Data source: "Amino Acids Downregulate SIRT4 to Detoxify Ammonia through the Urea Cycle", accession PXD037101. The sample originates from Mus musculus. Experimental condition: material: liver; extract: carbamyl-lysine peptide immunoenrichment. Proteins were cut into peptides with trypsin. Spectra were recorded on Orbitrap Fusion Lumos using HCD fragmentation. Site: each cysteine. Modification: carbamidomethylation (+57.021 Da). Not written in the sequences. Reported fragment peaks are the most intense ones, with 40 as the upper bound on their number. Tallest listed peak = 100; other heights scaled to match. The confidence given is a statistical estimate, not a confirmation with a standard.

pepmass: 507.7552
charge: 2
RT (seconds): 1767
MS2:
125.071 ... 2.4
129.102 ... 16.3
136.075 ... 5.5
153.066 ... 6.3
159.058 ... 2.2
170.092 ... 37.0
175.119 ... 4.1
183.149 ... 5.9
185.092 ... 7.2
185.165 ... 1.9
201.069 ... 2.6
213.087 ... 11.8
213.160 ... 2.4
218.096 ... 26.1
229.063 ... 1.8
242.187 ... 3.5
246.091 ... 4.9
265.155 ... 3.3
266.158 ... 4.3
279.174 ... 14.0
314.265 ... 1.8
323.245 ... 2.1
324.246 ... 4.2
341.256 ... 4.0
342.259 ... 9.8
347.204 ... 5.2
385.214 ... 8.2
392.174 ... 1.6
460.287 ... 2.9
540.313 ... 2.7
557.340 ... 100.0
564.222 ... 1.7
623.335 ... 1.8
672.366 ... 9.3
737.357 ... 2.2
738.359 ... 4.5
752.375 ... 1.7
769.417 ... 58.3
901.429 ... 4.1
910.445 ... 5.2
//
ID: NMPDPITAR [firm]
Calculated mass: 1013.4964 Da | Mass error: -0.6 ppm | Share of listed intensity explained: 65% | Bonds covered: 6 of 8 | From protein: Serine hydrolase RBBP9 (Rbbp9, O88851) | Position in protein: 43-51 | Protein's organism: Mus musculus | Neutral mass: 1013.496 Da | Residues whose order the peaks leave open: N1-M2, T7-A8
Marked peaks: y5 at 557.340 | y7 at 769.417 | a2 at 218.096 | y5++ at 279.174 | int. PD at 213.087 | y6 at 672.366 | y7++ at 385.214 | int. PD-CO at 185.092 | y3 at 347.204 | b2 at 246.091 | y1 at 175.119 | y4 at 460.287 | y5-NH3 at 540.313 | b2-NH3 at 229.063